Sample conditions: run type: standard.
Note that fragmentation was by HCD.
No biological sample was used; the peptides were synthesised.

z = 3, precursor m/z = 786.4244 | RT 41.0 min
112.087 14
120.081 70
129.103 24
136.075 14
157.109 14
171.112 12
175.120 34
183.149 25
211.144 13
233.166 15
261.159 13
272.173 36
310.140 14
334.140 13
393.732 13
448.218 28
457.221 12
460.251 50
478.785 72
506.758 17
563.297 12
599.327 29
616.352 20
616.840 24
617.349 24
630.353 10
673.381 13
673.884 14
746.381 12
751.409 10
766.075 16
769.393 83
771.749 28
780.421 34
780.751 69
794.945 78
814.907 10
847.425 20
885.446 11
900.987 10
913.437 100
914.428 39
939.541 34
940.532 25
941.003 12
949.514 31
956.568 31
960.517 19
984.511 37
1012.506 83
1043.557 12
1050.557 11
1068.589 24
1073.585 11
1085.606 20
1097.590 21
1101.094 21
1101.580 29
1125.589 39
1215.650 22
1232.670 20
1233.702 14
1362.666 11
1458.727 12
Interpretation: RTTTPPDSGVLFEGLGISTRPR
Assignment confidence: very high
Modified residues: none | Calculated mass: 2356.2499 Da | Mass error: +0.6 ppm | Explained intensity: 80% | Backbone bonds with an ion: 16 of 21 | Neutral mass: 2356.251 Da | Stretches of unproven order: P6-D7, S8-G9, S18-R20
Fragment ions:
112.087 14 imm(R-NH3)
120.081 70 imm(F)
129.103 24 ?
136.075 14 ?
157.109 14 y1-H2O+
171.112 12 GL internal
175.120 34 y1+
183.149 25 ?
211.144 13 ?
233.166 15 LF-CO internal
261.159 13 LF internal
272.173 36 y2+
310.140 14 PPD internal
334.140 13 FEG internal
393.732 13 y7++
448.218 28 b9-H2O++
457.221 12 b9++
460.251 50 b4+
478.785 72 y9++
506.758 17 b10++
563.297 12 b11++
599.327 29 y5-NH3+
616.352 20 y5+
616.840 24 y11++
617.349 24 ?
630.353 10 ?
673.381 13 y12++
673.884 14 y12++ 13C
746.381 12 ?
751.409 10 ?
766.075 16 ?
769.393 83 b7+
771.749 28 ?
780.421 34 precursor-H2O+++
780.751 69 precursor-NH3+++
794.945 78 y15++
814.907 10 b16++
847.425 20 ?
885.446 11 a9+
900.987 10 y17++
913.437 100 b9+
914.428 39 ?
939.541 34 y9-NH3+
940.532 25 ?
941.003 12 y18-NH3++
949.514 31 y18++
956.568 31 y9+
960.517 19 ?
984.511 37 a10+
1012.506 83 b10+
1043.557 12 b20++
1050.557 11 y20++
1068.589 24 y10-NH3+
1073.585 11 ?
1085.606 20 y10+
1097.590 21 a11+
1101.094 21 y21++
1101.580 29 ?
1125.589 39 b11+
1215.650 22 y11-NH3+
1232.670 20 y11+
1233.702 14 ?
1362.666 11 ?
1458.727 12 b14+